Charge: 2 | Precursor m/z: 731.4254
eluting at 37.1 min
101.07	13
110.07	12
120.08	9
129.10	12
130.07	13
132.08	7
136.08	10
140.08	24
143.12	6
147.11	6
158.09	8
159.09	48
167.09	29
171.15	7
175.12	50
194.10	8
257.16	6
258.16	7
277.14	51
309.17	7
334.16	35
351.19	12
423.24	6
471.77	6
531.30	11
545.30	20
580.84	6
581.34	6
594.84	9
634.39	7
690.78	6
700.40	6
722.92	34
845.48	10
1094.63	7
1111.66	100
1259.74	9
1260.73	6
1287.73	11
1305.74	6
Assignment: H(cam)RPLNLGPFVVR (likely, 65%); alternatively (cam)-HRPLNLGPFVVR (long shot, 25%)
These differ only in where the modification sits.
Source protein: Large ribosomal subunit protein uL1m (MRPL1, Q9BYD6); Position in protein: 281-292; Organism: Homo sapiens; Precursor neutral mass: 1460.836 Da
Peaks accounted for under the best match: 175.12 = y1 | 1111.66 = y10 | 634.39 = y11^2 | 351.19 = b2 | 845.48 = b7 | 423.24 = b7^2 | 471.77 = b8^2 | 545.30 = b9^2 | 594.84 = b10^2 | 1287.73 = b11 | 158.09 = y1-NH3 | 257.16 = y2-NH3 | 334.16 = b2-NH3 | 167.09 = a1 | 1259.74 = a11 | 722.92 = prec-NH3^2 | 110.07 = immonium H | 120.08 = immonium F

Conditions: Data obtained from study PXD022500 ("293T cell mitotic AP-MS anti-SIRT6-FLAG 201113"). This sample is of Homo sapiens origin. Experimental condition: strain: HEK293T; material: cells; treatment: paclitaxel (mitotic arrest); time: mitosis; medium: DMEM with 10% fetal bovine serum; extract: anti-FLAG immunoprecipitation, in-gel digest. Digestion protease: trypsin. Tandem mass spectra were obtained on Q Exactive HF by means of HCD fragmentation.